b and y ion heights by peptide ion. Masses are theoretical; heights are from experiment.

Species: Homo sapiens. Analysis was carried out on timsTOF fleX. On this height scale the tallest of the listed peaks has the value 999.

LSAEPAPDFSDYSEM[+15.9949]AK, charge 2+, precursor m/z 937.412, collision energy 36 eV
401.203 660 b4
569.293 693 b6
581.260 999 y5
781.373 919 b8
928.441 161 b9
946.382 467 y8
1093.451 580 y9
1305.530 806 y11
1376.568 612 y12
1473.620 854 y13

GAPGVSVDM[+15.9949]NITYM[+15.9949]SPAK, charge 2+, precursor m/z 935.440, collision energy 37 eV
382.208 999 b5
549.270 179 y5
568.309 149 b7
683.336 358 b8
712.333 403 y6
830.371 149 b9
1302.570 67 y11
1488.671 395 y13

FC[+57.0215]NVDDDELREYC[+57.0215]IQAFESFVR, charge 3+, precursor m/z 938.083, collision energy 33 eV
421.256 855 y3
422.149 405 b3
508.288 414 y4
521.218 999 b4
628.808 603 y10^2
637.330 567 y5
751.272 108 b6
778.820 117 b12^2
784.399 648 y6
855.436 108 y7
858.835 468 b13^2
866.299 225 b7
979.406 522 b15^2
983.495 468 y8
995.341 369 b8
1014.925 576 b16^2
1031.489 423 y16^2
1088.459 396 b17^2
1089.002 540 y17^2
1146.516 603 y18^2
1196.050 198 y19^2
1253.071 702 y20^2
1256.609 360 y10

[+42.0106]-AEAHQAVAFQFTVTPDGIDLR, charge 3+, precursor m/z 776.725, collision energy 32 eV
393.211 715 y7^2
403.230 552 y3
410.701 723 b8^2
451.194 707 b4
484.235 682 b9^2
493.269 617 y9^2
516.314 447 y4
543.793 503 y10^2
548.265 187 b10^2
573.336 406 y5
579.252 171 b5
621.799 723 b11^2
650.289 227 b6
672.323 966 b12^2
688.362 495 y6
749.358 999 b7
772.381 869 b14^2
785.415 520 y7
820.395 73 b8
886.463 390 y8
967.463 707 b9
985.531 154 y9
1043.539 268 y19^2
1086.579 366 y10
1095.522 366 b10
1108.061 593 y20^2
1233.647 89 y11
1343.638 528 b12

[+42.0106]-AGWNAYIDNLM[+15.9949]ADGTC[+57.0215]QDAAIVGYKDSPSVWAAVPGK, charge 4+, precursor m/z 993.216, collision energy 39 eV
471.199 396 b4
542.236 547 b5
705.299 735 b6
728.409 170 y7
818.383 659 b7
887.480 659 y17^2
1098.594 415 y11
1160.076 999 y22^2
1332.142 641 y26^2
1378.610 415 b12
1621.724 170 b30^2

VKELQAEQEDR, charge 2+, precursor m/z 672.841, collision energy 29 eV
357.213 999 b3
676.290 691 y5
747.327 382 y6
875.385 588 y7
988.469 309 y8
1117.512 588 y9

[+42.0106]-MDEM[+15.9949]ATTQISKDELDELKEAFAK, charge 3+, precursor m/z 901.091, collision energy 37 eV
436.255 684 y4
565.163 671 b4
565.298 630 y5
636.200 424 b5
693.393 999 y6
737.248 561 b6
806.477 657 y7
966.354 588 b8
983.012 588 y17^2
1033.536 712 y18^2
1050.547 520 y9
1069.055 287 y19^2
1133.509 301 b19^2
1142.573 520 y20^2
1166.470 150 b10
1264.607 424 y22^2

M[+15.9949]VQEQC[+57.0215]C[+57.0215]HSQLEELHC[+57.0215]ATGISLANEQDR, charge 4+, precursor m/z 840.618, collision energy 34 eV
366.667 712 y6^2
423.209 999 y7^2
466.725 247 y8^2
547.247 712 y4
661.290 851 y5
709.286 603 b11^2
732.327 633 y6
786.365 623 y14^2
792.302 228 b6
842.907 386 y15^2
845.411 504 y7
894.871 475 b14^2
932.443 237 y8
971.950 673 y17^2
1102.549 465 y10
1203.596 485 y11
1214.511 623 b20^2
1258.027 653 b21^2

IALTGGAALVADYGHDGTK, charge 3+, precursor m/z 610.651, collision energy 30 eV
584.340 999 b7
687.836 877 y14^2
766.871 767 y16^2
777.353 560 y7
823.413 487 y17^2
892.380 512 y8
963.417 353 y9
1175.569 341 y11

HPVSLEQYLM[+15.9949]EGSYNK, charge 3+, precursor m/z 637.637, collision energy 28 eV
396.206 554 b7^2
421.219 472 b4
422.679 336 y7^2
477.738 872 b8^2
479.221 999 y8^2
511.251 291 y4
534.280 490 b9^2
534.303 627 b5
560.753 745 y9^2
568.273 863 y5
607.797 100 b10^2
663.346 436 b6
672.319 608 b11^2
697.315 618 y6
791.405 926 b7
844.351 654 y7
954.468 445 b8
957.435 554 y8
1067.552 381 b9
1120.498 236 y9
1214.587 572 b10

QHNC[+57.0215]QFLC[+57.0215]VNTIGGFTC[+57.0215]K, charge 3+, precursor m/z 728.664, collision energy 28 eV
544.724 674 b8^2
594.258 849 b9^2
612.281 837 y5
628.792 762 y11^2
668.257 724 b5
669.302 799 y6
701.803 949 b11^2
782.387 587 y7
786.856 874 b13^2
815.325 999 b6
883.434 275 y8
928.409 262 b7
997.477 137 y9
1096.546 225 y10
1187.508 562 b9
1256.576 312 y11

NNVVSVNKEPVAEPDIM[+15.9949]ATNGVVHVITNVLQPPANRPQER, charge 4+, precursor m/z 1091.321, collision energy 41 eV
328.162 999 b3
427.230 883 b4
484.257 449 y8^2
727.373 376 b7
796.899 854 b15^2
926.959 767 b17^2
984.511 825 b9
1112.619 579 y20^2
1220.164 652 y22^2

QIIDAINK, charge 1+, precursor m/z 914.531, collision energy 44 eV
374.240 245 y3
445.277 508 y4
470.261 245 b4
541.298 999 b5
560.304 728 y5
654.382 415 b6
673.388 76 y6
768.425 288 b7
786.472 550 y7

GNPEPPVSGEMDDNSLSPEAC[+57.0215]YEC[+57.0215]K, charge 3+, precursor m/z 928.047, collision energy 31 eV
398.167 195 b4
436.186 100 y3
495.220 107 b5
528.710 999 y8^2
572.226 398 y9^2
599.249 188 y4
628.768 260 y10^2
672.284 207 y11^2
691.341 184 b7
759.280 111 y5
778.373 153 b8
786.819 157 y13^2
830.317 218 y6
844.332 203 y14^2
964.437 142 b10
1002.885 241 y17^2
1056.412 253 y8
1143.445 165 y9
1144.461 203 y20^2
1192.988 260 y21^2
1210.505 161 b12
1256.529 80 y10
1257.509 115 y22^2
1343.561 191 y11